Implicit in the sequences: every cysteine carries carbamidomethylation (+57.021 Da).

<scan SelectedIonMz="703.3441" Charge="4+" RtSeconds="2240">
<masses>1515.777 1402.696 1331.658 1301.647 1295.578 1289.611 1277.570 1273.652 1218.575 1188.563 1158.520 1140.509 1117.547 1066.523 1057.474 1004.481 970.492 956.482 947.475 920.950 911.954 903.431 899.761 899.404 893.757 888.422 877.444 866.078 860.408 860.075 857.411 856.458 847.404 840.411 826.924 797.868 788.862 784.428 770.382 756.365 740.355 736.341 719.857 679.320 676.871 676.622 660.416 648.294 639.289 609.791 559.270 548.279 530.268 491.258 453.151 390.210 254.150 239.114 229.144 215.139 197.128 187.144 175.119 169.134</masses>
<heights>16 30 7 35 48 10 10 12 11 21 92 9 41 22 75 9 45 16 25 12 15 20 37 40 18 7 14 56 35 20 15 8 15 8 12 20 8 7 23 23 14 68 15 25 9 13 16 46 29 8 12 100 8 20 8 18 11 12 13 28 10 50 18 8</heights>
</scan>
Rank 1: LTGLARGDADFVDAIHTSAYGMGTSQR
Match confidence: near certain
PTMs: none; Chemical formula: C119H188N36O41S; Mass error: +0.7 ppm; Matched intensity: 72%; Bonds covered: 18 of 26; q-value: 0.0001; Observed mass: 2809.347 Da; Residues whose order the peaks leave open: G3-D8, A9-D10, S18-A19, S25-Q26
Matched peaks:
175.119,y1
187.144,a2
197.128,b2-H2O
215.139,b2
239.114,int(HT)
254.150,b3-H2O
390.210,y3
491.258,y4
530.268,y5-H2O
548.279,y5
639.289,y12-H2O++
648.294,y12++
679.320,y6
736.341,y7
740.355,y14++
784.428,b8
788.862,y15-H2O++
797.868,y15++
826.924,b16++
847.404,y16++
866.078,y25+++
877.444,b17++
899.404,y8
899.761,y26+++
911.954,b18-H2O++
947.475,b19-H2O++
956.482,b19++
970.492,b10
1057.474,y10
1066.523,b21++
1140.509,y11-H2O
1158.520,y11
1277.570,y12-H2O
1289.611,y25-H2O++
1295.578,y12
1331.658,b13
1402.696,b14
1515.777,b15

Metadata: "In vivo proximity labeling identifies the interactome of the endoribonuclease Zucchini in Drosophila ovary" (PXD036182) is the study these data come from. Taxon: Drosophila melanogaster. Sample details: material: ovary; genotype: transgenic Zucchini-TurboID; treatment: bait: Zucchini-TurboID; extract: streptavidin-enriched biotinylated peptides. The enzyme used for digestion was trypsin. Instrument and fragmentation method: Orbitrap Eclipse, HCD.